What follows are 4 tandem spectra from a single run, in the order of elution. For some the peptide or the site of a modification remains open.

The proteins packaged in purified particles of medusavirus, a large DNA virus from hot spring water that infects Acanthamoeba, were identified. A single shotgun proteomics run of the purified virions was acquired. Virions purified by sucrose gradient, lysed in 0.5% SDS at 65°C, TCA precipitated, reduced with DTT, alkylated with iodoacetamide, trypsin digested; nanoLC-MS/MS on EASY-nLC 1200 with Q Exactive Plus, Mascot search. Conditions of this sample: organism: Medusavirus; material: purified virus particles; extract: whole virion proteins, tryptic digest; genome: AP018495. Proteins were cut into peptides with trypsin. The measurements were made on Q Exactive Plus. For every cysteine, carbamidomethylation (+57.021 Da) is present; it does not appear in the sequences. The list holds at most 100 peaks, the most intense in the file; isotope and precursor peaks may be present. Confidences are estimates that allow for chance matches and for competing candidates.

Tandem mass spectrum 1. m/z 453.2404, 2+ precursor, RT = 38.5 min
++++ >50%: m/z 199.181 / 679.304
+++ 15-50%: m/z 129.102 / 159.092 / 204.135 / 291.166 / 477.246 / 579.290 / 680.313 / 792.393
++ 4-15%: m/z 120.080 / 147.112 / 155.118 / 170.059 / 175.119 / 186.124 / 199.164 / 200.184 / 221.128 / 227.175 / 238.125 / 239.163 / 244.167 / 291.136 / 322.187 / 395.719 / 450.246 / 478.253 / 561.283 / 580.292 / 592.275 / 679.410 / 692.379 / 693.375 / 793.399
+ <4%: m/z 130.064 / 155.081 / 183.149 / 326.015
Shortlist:
#1 LLSDWSGK, 0.99
Monoisotopic mass: 904.4654 Da; Share of listed intensity explained: 74%
Ion assignments:
ion	m/z
y1-H2O	129.102
y1	147.112
immonium W	159.092
y2-H2O	186.124
a2	199.181
a2+i	200.184
y2	204.135
b2	227.175
y3	291.166
y4	477.246
y4+i	478.253
y5	592.275
y6	679.304
y6+i	680.313
y7	792.393
y7+i	793.399

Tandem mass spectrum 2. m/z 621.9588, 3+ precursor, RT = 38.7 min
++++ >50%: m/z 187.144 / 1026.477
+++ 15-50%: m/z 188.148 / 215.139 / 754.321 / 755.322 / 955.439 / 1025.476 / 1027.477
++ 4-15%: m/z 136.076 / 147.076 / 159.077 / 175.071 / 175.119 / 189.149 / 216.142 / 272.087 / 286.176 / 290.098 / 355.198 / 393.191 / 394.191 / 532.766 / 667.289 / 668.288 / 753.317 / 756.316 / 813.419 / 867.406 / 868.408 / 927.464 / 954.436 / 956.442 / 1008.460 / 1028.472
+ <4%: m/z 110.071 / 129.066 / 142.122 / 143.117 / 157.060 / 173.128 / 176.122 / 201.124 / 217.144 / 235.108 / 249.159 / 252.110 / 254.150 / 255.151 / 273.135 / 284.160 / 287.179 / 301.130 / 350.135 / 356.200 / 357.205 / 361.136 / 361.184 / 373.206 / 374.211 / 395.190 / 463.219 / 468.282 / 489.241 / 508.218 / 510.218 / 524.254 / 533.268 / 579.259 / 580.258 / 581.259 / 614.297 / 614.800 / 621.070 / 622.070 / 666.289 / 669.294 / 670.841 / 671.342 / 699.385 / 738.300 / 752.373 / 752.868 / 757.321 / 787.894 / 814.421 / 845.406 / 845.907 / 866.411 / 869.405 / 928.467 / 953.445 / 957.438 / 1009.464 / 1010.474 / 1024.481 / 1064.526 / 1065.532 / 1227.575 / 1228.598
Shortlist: no reliable match

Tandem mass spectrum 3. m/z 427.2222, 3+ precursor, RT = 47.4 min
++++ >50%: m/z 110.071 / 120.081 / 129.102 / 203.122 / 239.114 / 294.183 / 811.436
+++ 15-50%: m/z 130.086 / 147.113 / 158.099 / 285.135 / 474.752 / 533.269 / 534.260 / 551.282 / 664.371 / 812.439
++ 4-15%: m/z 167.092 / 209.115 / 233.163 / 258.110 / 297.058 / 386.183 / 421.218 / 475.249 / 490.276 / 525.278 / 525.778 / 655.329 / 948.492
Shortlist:
#1 MVTHFIQEFK, 0.99
Monoisotopic mass: 1278.6431 Da; Share of listed intensity explained: 89%
Ion assignments:
ion	m/z
immonium H	110.071
immonium F	120.081
y1-H2O	129.102
y1-NH3	130.086
y1	147.113
a2	203.122
int(TH)	239.114
int(QE)	258.110
int(HF)	285.135
y2	294.183
int(THF)	386.183
p-H2O^3	421.218
y7^2	474.752
y7^2+i	475.249
y8^2	525.278
y8^2+i	525.778
y4-H2O	533.269
y4-NH3	534.260
y4	551.282
y5	664.371
y6	811.436
y6+i	812.439
y7	948.492

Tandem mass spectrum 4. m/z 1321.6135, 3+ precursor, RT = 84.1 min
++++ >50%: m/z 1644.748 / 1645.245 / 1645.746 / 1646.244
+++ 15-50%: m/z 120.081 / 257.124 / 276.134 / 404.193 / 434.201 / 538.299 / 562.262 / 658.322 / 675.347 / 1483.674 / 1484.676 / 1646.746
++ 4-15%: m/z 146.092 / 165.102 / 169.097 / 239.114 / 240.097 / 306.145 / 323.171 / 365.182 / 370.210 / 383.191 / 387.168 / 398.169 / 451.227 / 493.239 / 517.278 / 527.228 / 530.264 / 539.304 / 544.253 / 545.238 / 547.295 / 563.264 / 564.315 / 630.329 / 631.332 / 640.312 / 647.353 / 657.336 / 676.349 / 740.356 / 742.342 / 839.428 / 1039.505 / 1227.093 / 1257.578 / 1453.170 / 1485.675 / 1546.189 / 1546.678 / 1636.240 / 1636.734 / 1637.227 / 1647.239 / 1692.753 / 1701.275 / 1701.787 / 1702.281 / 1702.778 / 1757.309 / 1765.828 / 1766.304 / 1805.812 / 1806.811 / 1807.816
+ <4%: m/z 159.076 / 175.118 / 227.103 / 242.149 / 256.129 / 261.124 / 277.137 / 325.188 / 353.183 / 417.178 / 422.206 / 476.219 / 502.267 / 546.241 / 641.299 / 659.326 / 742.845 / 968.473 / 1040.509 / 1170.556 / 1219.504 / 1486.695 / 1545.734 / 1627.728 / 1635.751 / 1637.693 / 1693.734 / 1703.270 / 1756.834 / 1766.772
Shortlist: unidentified